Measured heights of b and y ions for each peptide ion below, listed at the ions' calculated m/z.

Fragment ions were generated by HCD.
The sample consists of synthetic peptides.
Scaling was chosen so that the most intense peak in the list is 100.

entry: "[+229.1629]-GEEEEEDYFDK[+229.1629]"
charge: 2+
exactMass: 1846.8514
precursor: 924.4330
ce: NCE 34
mz_values: [287.192,376.276,416.234,491.303,545.277,638.371,674.319,801.434,803.362,916.461,932.405,1045.504,1047.432,1174.547,1210.495,1303.589,1357.563,1432.632,1472.590]
intensity_values: [7,100,17,15,16,10,14,31,12,8,10,5,34,4,7,3,3,3,13]
label: ["b1","y1","b2","y2","b3","y3","b4","y4","b5","y5","b6","y6","b7","y7","b8","y8","b9","y9","b10"]

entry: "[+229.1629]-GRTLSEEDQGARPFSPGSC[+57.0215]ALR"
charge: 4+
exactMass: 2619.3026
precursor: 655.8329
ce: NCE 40
mz_values: [175.119,222.150,288.203,332.166,359.240,372.732,380.692,437.253,501.775,510.600,519.271,559.288,591.974,606.303,620.985,623.317,624.319,651.828,663.324,672.343,687.347,688.349,701.354,752.378,754.697,760.377,778.713,809.891,847.409,873.499,874.413,938.934,982.450,994.477,1089.516,1091.530,1117.569]
intensity_values: [80,13,7,6,7,4,15,15,13,18,8,100,4,11,17,17,8,38,18,14,15,24,11,66,6,48,8,17,24,11,13,8,14,11,7,61,18]
label: ["y1","b2++","y2","y6++","y3","b5++","y7++","b6++","b7++","b12+++","y4","b8++","b14+++","y5","b15+++","b9++","y11++","b10++","y6","b17+++","b11++","y13++","b18+++","y14++","b19+++","y7","y21+++","y15++","y8","b6","y16++","y17++","y18++","y9","y20++","y10","b8"]

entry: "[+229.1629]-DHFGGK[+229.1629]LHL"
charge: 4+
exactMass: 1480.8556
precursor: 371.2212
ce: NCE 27
mz_values: [132.102,241.632,269.161,345.197,367.547,405.241,427.276,482.256,500.811,550.816,607.358]
intensity_values: [69,52,48,58,100,79,73,98,31,38,40]
label: ["y1","b2++","y2","b1","b6+++","b7+++","y6++","b2","y7++","b6++","b7++"]

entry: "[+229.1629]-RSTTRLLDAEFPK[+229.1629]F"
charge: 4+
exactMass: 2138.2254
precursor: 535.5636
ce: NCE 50
mz_values: [166.086,193.639,277.838,310.702,315.533,353.228,391.570,415.249,416.254,458.263,472.796,523.344,529.338,556.317,586.851,620.397,622.370,675.399,686.891,767.465]
intensity_values: [16,3,10,3,3,5,59,4,19,2,4,60,21,12,100,51,13,4,13,4]
label: ["y1","b1++","b5+++","y3++","b6+++","b7+++","b8+++","b9+++","b5++","b10+++","b6++","y2","b7++","y12+++","b8++","y3","b9++","b4","b10++","y4"]

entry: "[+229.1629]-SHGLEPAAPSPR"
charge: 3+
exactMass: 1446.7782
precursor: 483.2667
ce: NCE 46
mz_values: [175.119,227.634,228.632,256.145,272.172,312.687,317.202,359.204,377.208,425.735,454.261,456.257,511.283,527.294,598.331,624.367,695.383,753.409,824.426]
intensity_values: [16,100,8,53,16,4,30,7,4,1,26,38,80,22,23,11,28,5,1]
label: ["y1","b2++","y4++","b3++","y2","b4++","b1","y3","b5++","b6++","b2","y4","b3","y5","y6","b4","y7","b5","y8"]

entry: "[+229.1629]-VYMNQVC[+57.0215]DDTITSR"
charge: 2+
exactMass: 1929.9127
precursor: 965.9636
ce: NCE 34
mz_values: [175.119,262.151,329.239,363.199,476.283,492.302,577.330,623.342,692.357,737.385,807.384,865.444,964.512,967.415,1066.483,1124.543,1194.542,1239.570,1308.585,1354.597,1439.625,1602.689]
intensity_values: [36,10,100,15,3,46,93,31,49,25,8,35,28,13,13,5,9,10,17,14,15,26]
label: ["y1","y2","b1","y3","y4","b2","y5","b3","y6","b4","y7","b5","b6","y8","y9","b7","y10","b8","y11","b9","y12","y13"]

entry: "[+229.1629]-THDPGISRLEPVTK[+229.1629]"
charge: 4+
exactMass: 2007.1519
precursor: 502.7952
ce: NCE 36
mz_values: [234.642,239.165,292.156,331.218,337.226,340.682,365.203,369.193,376.276,445.912,458.289,468.277,475.959,477.323,478.263,536.340,547.301,576.392,579.856,583.304,603.843,636.398,664.909,668.365,673.445,713.435,716.891,737.378,766.425,770.948,802.487,850.462,915.571]
intensity_values: [43,2,60,14,5,3,1,8,27,12,1,23,8,68,4,2,2,9,20,71,2,17,58,26,24,100,4,3,4,2,2,4,3]
label: ["b2++","y2++","b3++","b1","y4++","b4++","b8+++","b5++","y1","b10+++","y6++","b2","y11+++","y2","b11+++","y7++","b8++","y3","y8++","b3","b9++","y9++","y10++","b10++","y4","y11++","b11++","b5","b12++","y12++","y5","b6","y6"]

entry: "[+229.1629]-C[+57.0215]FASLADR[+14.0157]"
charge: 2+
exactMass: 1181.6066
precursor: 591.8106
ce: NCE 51
mz_values: [189.135,304.162,375.199,390.201,488.283,537.269,575.315,608.306,646.352,695.338,793.420]
intensity_values: [100,4,3,43,2,20,2,18,1,11,1]
label: ["y1","y2","y3","b1","y4","b2","y5","b3","y6","b4","y7"]

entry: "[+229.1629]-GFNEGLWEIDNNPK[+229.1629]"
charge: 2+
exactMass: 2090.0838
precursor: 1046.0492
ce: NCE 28
mz_values: [287.192,376.276,434.260,473.328,548.303,587.371,677.346,701.414,734.367,816.441,847.451,929.525,1033.530,1058.568,1162.573,1244.647,1275.657,1357.731,1390.684,1414.753,1504.727,1543.795,1618.770,1657.838]
intensity_values: [6,6,9,100,10,15,28,72,9,23,28,17,16,16,20,14,12,3,31,9,6,2,16,2]
label: ["b1","y1","b2","y2","b3","y3","b4","y4","b5","y5","b6","y6","b7","y7","b8","y8","b9","y9","b10","y10","b11","y11","b12","y12"]

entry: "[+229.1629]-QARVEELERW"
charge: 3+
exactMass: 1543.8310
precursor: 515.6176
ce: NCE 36
mz_values: [205.097,293.187,342.721,358.229,361.198,407.243,429.266,471.764,490.241,528.306,592.827,594.312,603.325,732.367,861.410,942.521,960.479,1055.605,1184.647]
intensity_values: [16,32,3,31,28,26,31,68,14,41,100,12,52,39,40,6,26,3,5]
label: ["y1","b3++","b4++","b1","y2","b5++","b2","b6++","y3","b7++","b8++","y9++","y4","y5","y6","b6","y7","b7","b8"]

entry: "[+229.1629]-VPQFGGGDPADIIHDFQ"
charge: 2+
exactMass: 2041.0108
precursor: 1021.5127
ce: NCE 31
mz_values: [329.239,426.291,546.231,554.350,614.286,701.418,758.440,772.399,815.461,817.430,857.397,872.483,874.944,887.426,948.478,987.510,1055.516,1155.600,1270.627,1341.607,1383.711,1488.675,1496.795,1713.787]
intensity_values: [100,2,59,11,1,11,4,5,3,14,4,4,54,2,14,76,25,4,31,2,22,2,24,6]
label: ["b1","b2","y4","b3","y11++","b4","b5","y6","b6","b14++","y16++","b7","b15++","y7","b16++","b8","y9","b10","b11","y13","b12","y14","b13","y16"]

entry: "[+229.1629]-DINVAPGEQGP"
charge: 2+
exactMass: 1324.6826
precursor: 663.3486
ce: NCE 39
mz_values: [116.071,173.092,301.151,345.197,458.281,487.215,572.324,584.267,671.393,742.430,839.482,896.504,1025.547]
intensity_values: [43,39,15,40,20,1,100,11,71,63,1,3,4]
label: ["y1","y2","y3","b1","b2","y5","b3","y6","b4","b5","b6","b7","b8"]

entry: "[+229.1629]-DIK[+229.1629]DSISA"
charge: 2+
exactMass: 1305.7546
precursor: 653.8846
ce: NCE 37
mz_values: [177.087,345.197,458.281,465.787,509.303,565.845,609.361,849.488,962.572]
intensity_values: [3,25,8,100,55,27,17,6,8]
label: ["y2","b1","b2","b4++","b5++","b6++","b7++","y6","y7"]

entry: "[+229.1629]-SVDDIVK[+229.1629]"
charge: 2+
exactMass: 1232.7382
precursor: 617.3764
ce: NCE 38
mz_values: [317.202,376.276,416.271,475.344,531.298,588.428,646.325,703.455,759.409,818.482,858.477,917.551]
intensity_values: [35,60,12,26,56,51,100,39,34,21,26,14]
label: ["b1","y1","b2","y2","b3","y3","b4","y4","b5","y5","b6","y6"]